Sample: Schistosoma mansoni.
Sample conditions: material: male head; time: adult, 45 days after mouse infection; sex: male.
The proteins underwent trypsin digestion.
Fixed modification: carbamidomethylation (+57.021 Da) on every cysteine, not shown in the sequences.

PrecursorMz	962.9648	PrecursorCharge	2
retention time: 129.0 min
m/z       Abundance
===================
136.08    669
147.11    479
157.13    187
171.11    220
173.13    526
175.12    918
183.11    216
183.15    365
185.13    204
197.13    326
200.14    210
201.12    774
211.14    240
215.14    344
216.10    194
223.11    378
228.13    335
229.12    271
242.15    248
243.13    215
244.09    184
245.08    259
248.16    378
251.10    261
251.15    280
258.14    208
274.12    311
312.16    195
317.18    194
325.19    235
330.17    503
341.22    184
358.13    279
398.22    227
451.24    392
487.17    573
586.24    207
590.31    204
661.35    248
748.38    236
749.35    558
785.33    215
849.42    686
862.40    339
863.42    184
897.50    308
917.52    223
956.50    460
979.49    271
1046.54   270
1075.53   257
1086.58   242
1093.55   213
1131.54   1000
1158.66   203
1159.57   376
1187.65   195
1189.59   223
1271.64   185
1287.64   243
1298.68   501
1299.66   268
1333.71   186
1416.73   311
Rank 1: TVEM[+15.9949]LQNMITSGMNIAR
Confidence in the match: tentative, 55%
Other possibilities: TVEMLQNM[+15.9949]ITSGMNIAR [speculative, 35%]
The site of the modification is ambiguous.
Protein match: Pyruvate kinase (A0A3Q0KH21) | Location: 72-88 | Observed mass: 1923.915 Da
What each peak is, assuming the first: 173.13 a2, 175.12 y1, 183.11 b2-H2O, 201.12 b2, 312.16 b3-H2O, 330.17 b3, 661.35 y6, 748.38 y7, 849.42 y8, 1075.53 y10-H2O, 1093.55 y10, 1189.59 y11-H2O